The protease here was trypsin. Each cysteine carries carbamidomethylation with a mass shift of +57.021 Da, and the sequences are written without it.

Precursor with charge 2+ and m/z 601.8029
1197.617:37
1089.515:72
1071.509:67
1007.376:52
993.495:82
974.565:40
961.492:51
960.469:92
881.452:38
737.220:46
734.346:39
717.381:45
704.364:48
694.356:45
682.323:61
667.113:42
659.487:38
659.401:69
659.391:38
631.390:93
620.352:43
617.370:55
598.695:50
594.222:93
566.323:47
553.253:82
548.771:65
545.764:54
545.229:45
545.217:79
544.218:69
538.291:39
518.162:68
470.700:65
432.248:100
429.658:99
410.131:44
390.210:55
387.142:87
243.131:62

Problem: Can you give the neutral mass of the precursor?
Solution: The expression (m/z − 1.00728) × 2 evaluates to 1201.591 Da.

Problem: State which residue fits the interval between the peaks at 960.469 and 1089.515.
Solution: A difference of 129.046 is observed; it matches glutamate (E), residue mass 129.043.

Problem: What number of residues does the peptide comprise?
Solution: Its length is 9 residues.

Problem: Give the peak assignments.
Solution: 544.218 = y4+, 960.469 = y7+, 1089.515 = y8+, 243.131 = b2+, 390.210 = b3+, 659.391 = b5+, 1071.509 = y8-H2O+, 631.390 = a5+

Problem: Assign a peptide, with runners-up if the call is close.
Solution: IEFLRPGY[Phospho]K (95%)

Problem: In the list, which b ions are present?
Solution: b2, b3 and b5.